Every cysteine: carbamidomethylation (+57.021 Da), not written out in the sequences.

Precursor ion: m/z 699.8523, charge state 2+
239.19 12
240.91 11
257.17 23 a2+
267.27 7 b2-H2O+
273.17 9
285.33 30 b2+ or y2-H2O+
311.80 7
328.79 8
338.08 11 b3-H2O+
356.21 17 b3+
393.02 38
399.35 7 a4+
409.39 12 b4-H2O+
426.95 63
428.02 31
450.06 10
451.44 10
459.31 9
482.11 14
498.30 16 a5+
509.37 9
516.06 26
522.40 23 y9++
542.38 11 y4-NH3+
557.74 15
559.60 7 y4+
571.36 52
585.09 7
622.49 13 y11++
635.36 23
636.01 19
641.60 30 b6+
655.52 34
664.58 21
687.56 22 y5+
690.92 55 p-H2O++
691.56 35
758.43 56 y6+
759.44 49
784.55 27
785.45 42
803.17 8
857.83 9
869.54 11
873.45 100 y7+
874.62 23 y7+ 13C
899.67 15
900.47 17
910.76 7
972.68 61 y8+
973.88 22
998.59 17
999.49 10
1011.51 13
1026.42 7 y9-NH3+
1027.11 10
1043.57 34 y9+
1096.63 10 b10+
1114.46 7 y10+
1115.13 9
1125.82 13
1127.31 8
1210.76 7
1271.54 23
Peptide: (+26)-EEAAVDAQQQKR 60%

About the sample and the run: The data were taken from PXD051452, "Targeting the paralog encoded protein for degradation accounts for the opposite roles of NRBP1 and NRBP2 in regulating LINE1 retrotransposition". The sample derives from Homo sapiens. Sample details: strain: MCF-7; material: cells; extract: immunoprecipitate, in-gel trypsin digest. Enzymatic digestion was performed using trypsin. Low-resolution MS/MS; allow 0.5 m/z on fragment masses.